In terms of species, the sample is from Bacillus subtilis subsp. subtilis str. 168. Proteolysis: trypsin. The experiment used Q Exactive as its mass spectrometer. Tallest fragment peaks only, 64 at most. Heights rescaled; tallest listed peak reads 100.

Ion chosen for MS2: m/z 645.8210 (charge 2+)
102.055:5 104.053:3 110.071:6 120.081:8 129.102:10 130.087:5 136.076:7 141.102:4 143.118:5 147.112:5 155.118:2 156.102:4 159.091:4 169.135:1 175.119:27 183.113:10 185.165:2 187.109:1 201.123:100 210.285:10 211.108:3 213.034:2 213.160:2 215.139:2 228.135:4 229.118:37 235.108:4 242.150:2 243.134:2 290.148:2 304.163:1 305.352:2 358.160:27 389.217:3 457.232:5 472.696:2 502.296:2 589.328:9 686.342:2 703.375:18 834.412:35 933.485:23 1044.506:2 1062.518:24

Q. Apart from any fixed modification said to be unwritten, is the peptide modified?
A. None.

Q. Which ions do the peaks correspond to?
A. 102.055 (immonium E); 104.053 (immonium M); 175.119 (y1); 185.165 (LV-CO internal); 201.123 (a2); 211.108 (b2-H2O); 213.160 (LV internal); 215.139 (IE-CO internal); 229.118 (b2); 243.134 (IE internal); 290.148 (y2); 358.160 (b3); 389.217 (y3); 457.232 (b4); 502.296 (y4); 589.328 (y5); 686.342 (y6-NH3); 703.375 (y6); 834.412 (y7); 933.485 (y8); 1044.506 (y9-H2O); 1062.518 (y9)

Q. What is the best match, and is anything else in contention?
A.
1) DIEVMNSLVDR - 99%

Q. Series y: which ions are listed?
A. y1, y2, y3, y4, y5, y6, y7, y8 and y9.